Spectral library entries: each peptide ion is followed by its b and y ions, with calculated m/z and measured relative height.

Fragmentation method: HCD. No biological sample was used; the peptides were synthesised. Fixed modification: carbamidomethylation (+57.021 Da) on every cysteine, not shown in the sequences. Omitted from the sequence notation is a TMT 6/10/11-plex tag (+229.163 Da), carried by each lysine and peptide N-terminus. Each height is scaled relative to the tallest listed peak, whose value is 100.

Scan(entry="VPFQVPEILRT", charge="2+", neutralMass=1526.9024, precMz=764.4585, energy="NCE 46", x=[276.167, 329.239, 389.251, 426.291, 502.335, 573.360, 631.377, 701.418, 728.430, 800.487, 827.499, 955.557, 1026.582, 1102.625, 1199.678], I=[10, 100, 7, 6, 19, 19, 2, 27, 21, 9, 6, 5, 3, 5, 29], assignment=["y2", "b1", "y3", "b2", "y4", "b3", "y5", "b4", "y6", "b5", "y7", "y8", "b7", "y9", "y10"])

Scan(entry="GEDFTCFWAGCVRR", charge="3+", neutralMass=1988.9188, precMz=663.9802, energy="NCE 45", x=[175.119, 287.192, 324.174, 331.220, 359.693, 416.234, 430.288, 452.732, 531.261, 647.341, 678.330, 718.378, 730.340, 779.377, 904.457, 939.408, 1086.476], I=[38, 6, 2, 1, 2, 12, 2, 1, 100, 3, 29, 4, 4, 17, 1, 9, 2], assignment=["y1", "b1", "y5^2+", "y2", "y6^2+", "b2", "y3", "y7^2+", "b3", "y5", "b4", "y6", "y11^2+", "b5", "y7", "b6", "b7"])

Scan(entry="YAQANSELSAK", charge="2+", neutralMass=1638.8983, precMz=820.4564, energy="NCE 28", x=[376.276, 393.234, 447.313, 464.271, 534.345, 592.329, 647.429, 663.366, 776.472, 777.409, 863.504, 864.441, 977.547, 993.484, 1048.584, 1106.568, 1176.642, 1193.600, 1247.679, 1264.637], I=[70, 100, 41, 71, 65, 75, 51, 46, 22, 28, 52, 16, 32, 34, 33, 25, 31, 13, 39, 12], assignment=["y1", "b1", "y2", "b2", "y3", "b3", "y4", "b4", "y5", "b5", "y6", "b6", "y7", "b7", "y8", "b8", "y9", "b9", "y10", "b10"])

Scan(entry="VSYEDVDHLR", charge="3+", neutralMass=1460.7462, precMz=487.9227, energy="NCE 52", x=[175.119, 213.135, 270.648, 288.203, 329.239, 416.271, 425.262, 540.289, 579.334, 639.357, 708.377, 754.384, 823.404], I=[89, 15, 2, 37, 96, 100, 45, 8, 12, 2, 4, 1, 4], assignment=["y1", "y3^2+", "y4^2+", "y2", "b1", "b2", "y3", "y4", "b3", "y5", "b4", "y6", "b5"])

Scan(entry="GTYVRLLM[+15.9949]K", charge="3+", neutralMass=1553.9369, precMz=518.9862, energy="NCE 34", x=[262.159, 287.192, 318.701, 376.276, 388.239, 403.740, 502.828, 516.824, 523.311, 551.303, 584.360, 590.341, 636.395, 650.371, 749.479], I=[8, 8, 17, 77, 15, 85, 100, 9, 79, 79, 13, 32, 23, 27, 16], assignment=["y2^2+", "b1", "y3^2+", "y1", "b2", "b5^2+", "y6^2+", "b7^2+", "y2", "b3", "y7^2+", "b8^2+", "y3", "b4", "y4"])

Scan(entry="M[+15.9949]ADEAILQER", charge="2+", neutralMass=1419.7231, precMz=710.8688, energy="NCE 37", x=[175.119, 304.162, 377.206, 432.220, 545.304, 563.270, 658.388, 692.312, 729.425, 763.349, 858.468, 876.433, 973.495, 989.518, 1044.532], I=[93, 10, 9, 12, 18, 10, 13, 14, 40, 28, 100, 17, 27, 6, 69], assignment=["y1", "y2", "b1", "y3", "y4", "b3", "y5", "b4", "y6", "b5", "y7", "b6", "y8", "b7", "y9"])

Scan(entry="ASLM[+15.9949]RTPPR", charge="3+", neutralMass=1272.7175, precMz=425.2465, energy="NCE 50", x=[175.119, 185.116, 272.172, 301.207, 313.690, 369.224, 388.239, 453.257, 470.272, 501.323, 626.373, 648.359], I=[100, 3, 30, 62, 2, 65, 93, 4, 15, 26, 1, 5], assignment=["y1", "y3^2+", "y2", "b1", "y5^2+", "y3", "b2", "b6^2+", "y4", "b3", "y5", "b4"])

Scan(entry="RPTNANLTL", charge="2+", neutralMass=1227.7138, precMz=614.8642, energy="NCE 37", x=[132.102, 233.150, 349.711, 385.230, 386.271, 442.251, 498.793, 549.317, 698.415, 769.452, 883.495, 996.579], I=[5, 20, 5, 9, 8, 100, 38, 24, 3, 5, 28, 5], assignment=["y1", "y2", "b4^2+", "b5^2+", "b1", "b6^2+", "b7^2+", "b8^2+", "b4", "b5", "b6", "b7"])

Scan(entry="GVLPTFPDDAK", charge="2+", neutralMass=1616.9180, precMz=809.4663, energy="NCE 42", x=[287.192, 376.276, 386.260, 387.713, 447.313, 499.344, 562.340, 596.397, 677.367, 697.445, 774.419, 844.513, 921.488, 1022.536, 1119.588], I=[63, 19, 100, 2, 42, 35, 13, 2, 2, 5, 17, 1, 4, 1, 5], assignment=["b1", "y1", "b2", "y5^2+", "y2", "b3", "y3", "b4", "y4", "b5", "y5", "b6", "y6", "y7", "y8"])

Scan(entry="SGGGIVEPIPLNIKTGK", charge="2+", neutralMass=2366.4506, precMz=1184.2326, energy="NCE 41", x=[317.202, 374.224, 376.276, 431.245, 433.297, 488.267, 534.345, 601.351, 664.937, 700.419, 829.462, 891.603, 926.514, 1004.687, 1039.599, 1118.730, 1231.814, 1328.867, 1539.003], I=[17, 11, 9, 19, 13, 100, 17, 84, 3, 40, 40, 14, 17, 4, 7, 6, 2, 11, 1], assignment=["b1", "b2", "y1", "b3", "y2", "b4", "y3", "b5", "y8^2+", "b6", "b7", "y4", "b8", "y5", "b9", "y6", "y7", "y8", "y10"])